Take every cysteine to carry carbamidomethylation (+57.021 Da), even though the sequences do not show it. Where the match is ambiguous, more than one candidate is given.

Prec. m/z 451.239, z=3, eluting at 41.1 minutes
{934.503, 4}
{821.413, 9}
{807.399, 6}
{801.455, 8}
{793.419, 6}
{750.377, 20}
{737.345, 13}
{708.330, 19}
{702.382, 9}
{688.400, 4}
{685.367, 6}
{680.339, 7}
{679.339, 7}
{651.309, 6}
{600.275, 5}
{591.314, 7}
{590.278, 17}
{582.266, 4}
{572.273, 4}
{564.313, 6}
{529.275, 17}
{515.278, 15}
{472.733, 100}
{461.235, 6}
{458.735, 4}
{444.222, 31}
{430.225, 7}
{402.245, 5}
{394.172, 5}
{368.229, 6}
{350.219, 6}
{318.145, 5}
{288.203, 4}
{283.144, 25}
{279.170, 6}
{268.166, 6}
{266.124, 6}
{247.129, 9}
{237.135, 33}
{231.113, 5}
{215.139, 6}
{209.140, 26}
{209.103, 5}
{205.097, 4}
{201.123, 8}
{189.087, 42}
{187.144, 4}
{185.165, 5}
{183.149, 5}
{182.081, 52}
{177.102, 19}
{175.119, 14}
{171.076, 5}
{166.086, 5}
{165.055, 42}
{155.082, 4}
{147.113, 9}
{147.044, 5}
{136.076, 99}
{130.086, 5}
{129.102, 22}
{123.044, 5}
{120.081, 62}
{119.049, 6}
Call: HVLVDDAHGLLY - 99%
Mods: none
Elemental formula: C62H94N16O18
Calculated mass: 1350.6932 Da
Bonds covered: 9 of 11
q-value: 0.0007
Measured neutral mass: 1350.695 Da
Order taken from the database: H1-V2, V4-D5
Interpreted peaks:
Y immonium	136.076
y1	182.081
internal AH	209.103
a2	209.140
b2	237.135
internal AHG	266.124
b3	350.219
b8²⁺	444.222
b9²⁺	472.733
b10²⁺	529.275
b5	564.313
b6	679.339
b7	750.377

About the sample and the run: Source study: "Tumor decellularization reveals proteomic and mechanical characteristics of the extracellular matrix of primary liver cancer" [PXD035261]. Species sampled: Homo sapiens. The proteins had been digested by trypsin. Spectra were acquired by HCD fragmentation; the instrument was Orbitrap Fusion Lumos.